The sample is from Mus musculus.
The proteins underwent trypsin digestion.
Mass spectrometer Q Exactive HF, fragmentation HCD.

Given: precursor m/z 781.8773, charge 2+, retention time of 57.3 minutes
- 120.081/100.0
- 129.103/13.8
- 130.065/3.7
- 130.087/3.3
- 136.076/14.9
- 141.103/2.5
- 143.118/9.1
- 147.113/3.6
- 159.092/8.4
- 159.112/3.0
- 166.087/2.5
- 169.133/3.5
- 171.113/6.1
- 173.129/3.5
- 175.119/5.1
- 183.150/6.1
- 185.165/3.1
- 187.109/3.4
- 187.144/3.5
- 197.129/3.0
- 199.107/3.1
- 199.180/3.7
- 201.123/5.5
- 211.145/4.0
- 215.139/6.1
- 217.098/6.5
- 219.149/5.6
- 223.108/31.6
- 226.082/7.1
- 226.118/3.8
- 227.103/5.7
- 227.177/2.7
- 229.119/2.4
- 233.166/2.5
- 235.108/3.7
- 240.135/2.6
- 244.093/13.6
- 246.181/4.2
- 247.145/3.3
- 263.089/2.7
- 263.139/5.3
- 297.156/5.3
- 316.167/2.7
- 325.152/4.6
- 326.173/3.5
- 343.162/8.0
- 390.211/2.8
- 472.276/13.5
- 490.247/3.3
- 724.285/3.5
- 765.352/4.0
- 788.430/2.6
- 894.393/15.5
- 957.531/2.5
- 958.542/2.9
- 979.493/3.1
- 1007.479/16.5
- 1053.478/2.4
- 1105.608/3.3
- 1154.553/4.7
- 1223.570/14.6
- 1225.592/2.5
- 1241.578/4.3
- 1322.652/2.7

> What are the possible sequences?
AVIGDHGDEIFSVFG
Conf.: 99%

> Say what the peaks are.
y2	223.108
b2	171.113
b8	765.352
b9	894.393
b10	1007.479
b11	1154.553
b12	1241.578
b12-H2O	1223.570
a2	143.118
int SV-CO	159.112
int SV	187.109
int FS-H2O	217.098
int VF-CO	219.149
int FS	235.108
int VF	247.145
immonium F	120.081

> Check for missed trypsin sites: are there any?
No missed cleavages.

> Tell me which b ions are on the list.
b2, b8, b9, b10, b11 and b12.